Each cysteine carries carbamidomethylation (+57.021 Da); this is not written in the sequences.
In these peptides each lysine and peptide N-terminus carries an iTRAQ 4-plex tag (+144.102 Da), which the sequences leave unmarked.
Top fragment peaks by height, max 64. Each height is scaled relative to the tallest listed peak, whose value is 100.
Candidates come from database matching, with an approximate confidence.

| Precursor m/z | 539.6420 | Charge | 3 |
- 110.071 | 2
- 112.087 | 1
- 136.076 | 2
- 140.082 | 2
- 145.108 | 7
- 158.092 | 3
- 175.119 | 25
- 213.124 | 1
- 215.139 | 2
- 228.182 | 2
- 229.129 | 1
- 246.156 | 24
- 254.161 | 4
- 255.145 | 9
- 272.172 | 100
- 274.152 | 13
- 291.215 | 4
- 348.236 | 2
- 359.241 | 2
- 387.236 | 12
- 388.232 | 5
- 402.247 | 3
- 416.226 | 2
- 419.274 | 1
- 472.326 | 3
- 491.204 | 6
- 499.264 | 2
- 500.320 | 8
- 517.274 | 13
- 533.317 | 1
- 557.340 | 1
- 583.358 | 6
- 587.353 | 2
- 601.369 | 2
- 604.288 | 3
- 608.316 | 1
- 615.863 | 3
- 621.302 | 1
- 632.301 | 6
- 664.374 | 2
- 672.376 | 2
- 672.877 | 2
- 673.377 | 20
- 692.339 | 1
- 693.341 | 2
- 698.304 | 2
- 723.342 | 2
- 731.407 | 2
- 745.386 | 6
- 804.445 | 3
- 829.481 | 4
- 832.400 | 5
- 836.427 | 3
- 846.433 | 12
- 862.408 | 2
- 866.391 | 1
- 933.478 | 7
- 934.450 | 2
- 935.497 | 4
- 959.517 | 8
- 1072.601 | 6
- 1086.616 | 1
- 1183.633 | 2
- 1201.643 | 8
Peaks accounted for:
272.172 → y2
175.119 → y1
246.156 → a1
673.377 → b9++
274.152 → b1
517.274 → int(DEK)
387.236 → b2
255.145 → y2-NH3
500.320 → b3
145.108 → tag ion
632.301 → int(DEKD)
583.358 → b4-H2O
388.232 → int(KD)
829.481 → b6
254.161 → y2-H2O
615.863 → b8++
158.092 → y1-NH3
472.326 → a3
402.247 → int(EK)
499.264 → int(DEK-H2O)
664.374 → b9-H2O++
601.369 → b4
359.241 → a2
215.139 → int(LT)
112.087 → imm(R-NH3)
Best candidate: ELLTLDEKDPR - 99%
Elemental formula: C65[13C]6H121N17[15N]2O23; Error: +1.0 ppm; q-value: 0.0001; Source protein: Small ribosomal subunit protein uS4 (Rps9, Q6ZWN5); Organism: Mus musculus; Precursor neutral mass: 1615.904 Da; Residues whose order the peaks leave open: L5-D6, E7-K8

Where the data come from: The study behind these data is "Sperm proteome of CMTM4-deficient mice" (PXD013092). Source species: Mus musculus. Conditions of this sample: material: sperm; itraq mix: Cmtm4 knockout and wild type. enzyme=trypsin. The instrument was Q Exactive.